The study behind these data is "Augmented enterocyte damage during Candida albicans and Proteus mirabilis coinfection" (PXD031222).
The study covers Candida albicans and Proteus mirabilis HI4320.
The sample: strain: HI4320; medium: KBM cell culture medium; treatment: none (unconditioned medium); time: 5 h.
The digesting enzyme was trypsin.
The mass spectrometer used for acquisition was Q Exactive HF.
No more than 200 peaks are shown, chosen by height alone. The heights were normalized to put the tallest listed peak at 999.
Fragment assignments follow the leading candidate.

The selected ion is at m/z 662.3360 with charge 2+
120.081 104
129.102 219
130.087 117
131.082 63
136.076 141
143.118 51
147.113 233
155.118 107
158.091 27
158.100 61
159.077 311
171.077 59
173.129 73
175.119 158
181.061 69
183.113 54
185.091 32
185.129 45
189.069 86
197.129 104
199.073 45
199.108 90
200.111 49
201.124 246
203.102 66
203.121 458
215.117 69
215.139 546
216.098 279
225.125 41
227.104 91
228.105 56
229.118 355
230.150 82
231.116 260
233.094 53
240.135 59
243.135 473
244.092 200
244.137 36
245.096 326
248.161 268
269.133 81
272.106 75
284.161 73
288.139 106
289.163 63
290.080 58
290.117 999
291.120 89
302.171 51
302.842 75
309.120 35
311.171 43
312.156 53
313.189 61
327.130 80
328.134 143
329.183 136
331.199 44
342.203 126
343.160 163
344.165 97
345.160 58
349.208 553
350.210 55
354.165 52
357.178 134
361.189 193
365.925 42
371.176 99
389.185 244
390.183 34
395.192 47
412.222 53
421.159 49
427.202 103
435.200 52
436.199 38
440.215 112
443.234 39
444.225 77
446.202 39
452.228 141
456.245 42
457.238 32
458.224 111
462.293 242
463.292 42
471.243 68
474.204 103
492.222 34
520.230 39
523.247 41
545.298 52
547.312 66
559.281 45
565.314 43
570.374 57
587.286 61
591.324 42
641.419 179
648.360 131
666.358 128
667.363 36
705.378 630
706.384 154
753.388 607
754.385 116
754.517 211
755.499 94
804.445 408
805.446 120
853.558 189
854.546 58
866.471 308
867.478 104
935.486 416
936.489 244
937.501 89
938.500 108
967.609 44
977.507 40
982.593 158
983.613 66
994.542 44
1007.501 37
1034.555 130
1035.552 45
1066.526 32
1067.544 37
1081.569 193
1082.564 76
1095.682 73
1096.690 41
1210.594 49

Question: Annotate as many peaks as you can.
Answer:
y1 +K: 147.113
y2 +T: 248.161
y3 +T: 349.208
y4 +I: 462.293
y6 +GE: 648.360
y7 +G: 705.378
y8 +V: 804.445
y9 +M: 935.486
y10 +V: 1034.555
b2 +TG: 159.077
b3 +M: 290.117
b4 +V: 389.185
b5 +M: 520.230
y1-H2O: 129.102
y1-NH3: 130.087
y2-H2O: 230.150
y3-H2O: 331.199
b3-H2O: 272.106
b4-H2O: 371.176
a2: 131.082
a4: 361.189
GGE internal: 244.092
GMV internal: 288.139
VGGE internal: 343.160
MVGG internal: 345.160
GGEI internal: 357.178
b3 13C: 291.120
y3 13C: 350.210
y4 13C: 463.292
y7 13C: 706.384
y8 13C: 805.446
y9 13C: 936.489
y9 13C2: 937.501
y10 13C: 1035.552

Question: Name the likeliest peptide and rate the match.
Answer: TGMVMVGGEITTK (secure, 99%)

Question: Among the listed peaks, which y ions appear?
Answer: y1, y2, y3, y4, y6, y7, y8, y9 and y10.

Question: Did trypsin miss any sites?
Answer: Zero.